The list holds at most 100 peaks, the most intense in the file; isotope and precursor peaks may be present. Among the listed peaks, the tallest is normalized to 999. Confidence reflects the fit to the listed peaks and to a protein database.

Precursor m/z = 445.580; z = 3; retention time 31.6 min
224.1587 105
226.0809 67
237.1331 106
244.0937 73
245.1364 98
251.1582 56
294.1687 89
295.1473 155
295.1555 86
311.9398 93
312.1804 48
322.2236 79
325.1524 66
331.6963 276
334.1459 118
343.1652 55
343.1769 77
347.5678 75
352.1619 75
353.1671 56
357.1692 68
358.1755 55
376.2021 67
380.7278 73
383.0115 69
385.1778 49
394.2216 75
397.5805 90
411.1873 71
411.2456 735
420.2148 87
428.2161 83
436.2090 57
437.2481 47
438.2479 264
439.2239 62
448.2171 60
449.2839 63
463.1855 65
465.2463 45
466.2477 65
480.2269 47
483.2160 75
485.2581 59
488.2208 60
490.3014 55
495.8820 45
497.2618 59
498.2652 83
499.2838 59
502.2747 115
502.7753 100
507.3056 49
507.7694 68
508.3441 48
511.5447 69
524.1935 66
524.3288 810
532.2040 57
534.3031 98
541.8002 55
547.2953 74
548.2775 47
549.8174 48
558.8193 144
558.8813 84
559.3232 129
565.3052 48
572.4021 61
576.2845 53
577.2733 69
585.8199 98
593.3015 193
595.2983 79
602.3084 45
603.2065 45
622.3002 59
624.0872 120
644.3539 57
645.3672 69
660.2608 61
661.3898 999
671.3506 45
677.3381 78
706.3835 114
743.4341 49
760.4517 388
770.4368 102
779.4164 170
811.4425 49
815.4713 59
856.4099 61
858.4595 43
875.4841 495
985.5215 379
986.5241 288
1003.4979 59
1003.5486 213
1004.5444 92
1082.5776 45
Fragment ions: 312.1804 [y2 +HR], 411.2456 [y3 +V], 524.3288 [y4 +I], 661.3898 [y5 +H], 760.4517 [y6 +V], 380.7278 [y6^2], 875.4841 [y7 +D], 438.2479 [y7^2], 1003.5486 [y8 +Q], 502.2747 [y8^2], 558.8193 [y9^2 +L], 294.1687 [y2-18], 295.1473 [y2-17], 394.2216 [y3-17], 507.3056 [y4-17], 644.3539 [y5-17], 743.4341 [y6-17], 858.4595 [y7-17], 985.5215 [y8-18], 549.8174 [y9-18^2], 585.8199 [y10-17^2], 237.1331 [internal VH], 244.0937 [internal QD], 352.1619 [internal DVH], 428.2161 [internal ALQD], 449.2839 [internal VHIV], 465.2463 [internal DVHI], 502.7753 [y8^2 M+1], 559.3232 [y9^2 M+1], 986.5241 [y8-18 M+1], 1004.5444 [y8 M+1]
Possible peptides:
1. FALQDVHIVHR (very high, 99%)
Bond coverage: 8 of 10; Protein match: Molybdopterin synthase catalytic subunit (moaE, Q9AC50); Location: 70-80; Organism: Caulobacter vibrioides; Observed mass: 1333.718 Da

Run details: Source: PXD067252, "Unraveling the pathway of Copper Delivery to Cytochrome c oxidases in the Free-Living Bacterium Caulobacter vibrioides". In terms of species, the sample is from Caulobacter vibrioides NA1000. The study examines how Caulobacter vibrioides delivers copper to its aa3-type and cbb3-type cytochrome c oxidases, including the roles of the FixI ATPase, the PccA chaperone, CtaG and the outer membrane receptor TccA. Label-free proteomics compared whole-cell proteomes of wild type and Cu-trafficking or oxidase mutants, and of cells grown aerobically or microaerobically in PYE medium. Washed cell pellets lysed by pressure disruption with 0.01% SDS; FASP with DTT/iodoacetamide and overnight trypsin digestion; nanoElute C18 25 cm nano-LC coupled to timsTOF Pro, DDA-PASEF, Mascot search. Sample details: strain: NA1000; material: whole cells. Digestion was done with trypsin. MS/MS acquired on timsTOF Pro.